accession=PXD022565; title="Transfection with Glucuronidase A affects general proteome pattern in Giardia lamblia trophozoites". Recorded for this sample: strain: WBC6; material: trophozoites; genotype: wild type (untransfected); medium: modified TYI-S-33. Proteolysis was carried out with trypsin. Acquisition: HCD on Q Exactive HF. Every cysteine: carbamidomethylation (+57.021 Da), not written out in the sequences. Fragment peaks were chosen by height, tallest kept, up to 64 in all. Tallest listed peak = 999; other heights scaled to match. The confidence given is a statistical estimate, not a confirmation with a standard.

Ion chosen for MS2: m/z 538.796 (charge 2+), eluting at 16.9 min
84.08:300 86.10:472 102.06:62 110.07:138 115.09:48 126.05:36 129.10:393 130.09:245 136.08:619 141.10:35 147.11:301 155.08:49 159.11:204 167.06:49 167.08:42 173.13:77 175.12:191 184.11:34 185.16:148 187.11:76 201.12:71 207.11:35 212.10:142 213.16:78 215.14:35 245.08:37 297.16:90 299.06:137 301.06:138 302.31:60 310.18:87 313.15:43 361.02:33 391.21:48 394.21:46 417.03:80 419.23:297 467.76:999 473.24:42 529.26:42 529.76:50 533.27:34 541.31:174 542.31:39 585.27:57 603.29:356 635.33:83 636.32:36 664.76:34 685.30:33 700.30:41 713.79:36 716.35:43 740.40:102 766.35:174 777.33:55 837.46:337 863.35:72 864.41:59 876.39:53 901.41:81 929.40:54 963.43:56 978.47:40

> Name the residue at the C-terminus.
R, arginine.

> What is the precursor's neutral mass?
Using (m/z − 1.00728) × 2, the mass is 1075.577 Da.

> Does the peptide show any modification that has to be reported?
No, nothing to report.

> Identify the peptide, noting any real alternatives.
AAPPGAAPTAPR
Estimated confidence: very strong

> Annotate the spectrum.
115.09: a(2)+; 175.12: y(1)+; 297.16: int. PGAA; 394.21: b(5)+; 419.23: y(9)++; 467.76: y(10)++; 541.31: y(5)+; 740.40: y(8)+; 837.46: y(9)+